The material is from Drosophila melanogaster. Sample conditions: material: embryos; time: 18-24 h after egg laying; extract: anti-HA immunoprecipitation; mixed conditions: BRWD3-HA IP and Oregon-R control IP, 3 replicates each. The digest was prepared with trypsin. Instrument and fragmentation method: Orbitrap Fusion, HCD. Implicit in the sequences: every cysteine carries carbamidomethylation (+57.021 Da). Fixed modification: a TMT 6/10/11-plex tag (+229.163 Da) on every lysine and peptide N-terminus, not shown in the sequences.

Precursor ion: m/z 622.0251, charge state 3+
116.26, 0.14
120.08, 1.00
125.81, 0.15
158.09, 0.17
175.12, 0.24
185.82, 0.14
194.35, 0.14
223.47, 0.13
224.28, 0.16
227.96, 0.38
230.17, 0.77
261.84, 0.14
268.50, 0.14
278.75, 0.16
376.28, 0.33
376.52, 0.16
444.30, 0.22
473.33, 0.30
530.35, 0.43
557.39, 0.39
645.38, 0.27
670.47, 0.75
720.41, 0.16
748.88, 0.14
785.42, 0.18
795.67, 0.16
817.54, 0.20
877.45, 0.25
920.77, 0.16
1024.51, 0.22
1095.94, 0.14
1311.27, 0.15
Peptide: LTILFCLEDGPK (99%)
Mods: only the fixed ones | Theoretical neutral mass: 1863.0582 Da | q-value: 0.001
Peak labels:
116.26, 0.14 <n/a>
120.08, 1.00 <imm(F)>
125.81, 0.15 <n/a>
158.09, 0.17 <n/a>
175.12, 0.24 <n/a>
185.82, 0.14 <n/a>
194.35, 0.14 <n/a>
223.47, 0.13 <n/a>
224.28, 0.16 <n/a>
227.96, 0.38 <n/a>
230.17, 0.77 <cleaved tag>
261.84, 0.14 <n/a>
268.50, 0.14 <n/a>
278.75, 0.16 <n/a>
376.28, 0.33 <y1>
376.52, 0.16 <n/a>
444.30, 0.22 <b2>
473.33, 0.30 <y2>
530.35, 0.43 <y3>
557.39, 0.39 <b3>
645.38, 0.27 <y4>
670.47, 0.75 <b4>
720.41, 0.16 <n/a>
748.88, 0.14 <n/a>
785.42, 0.18 <n/a>
795.67, 0.16 <n/a>
817.54, 0.20 <b5>
877.45, 0.25 <n/a>
920.77, 0.16 <n/a>
1024.51, 0.22 <n/a>
1095.94, 0.14 <n/a>
1311.27, 0.15 <n/a>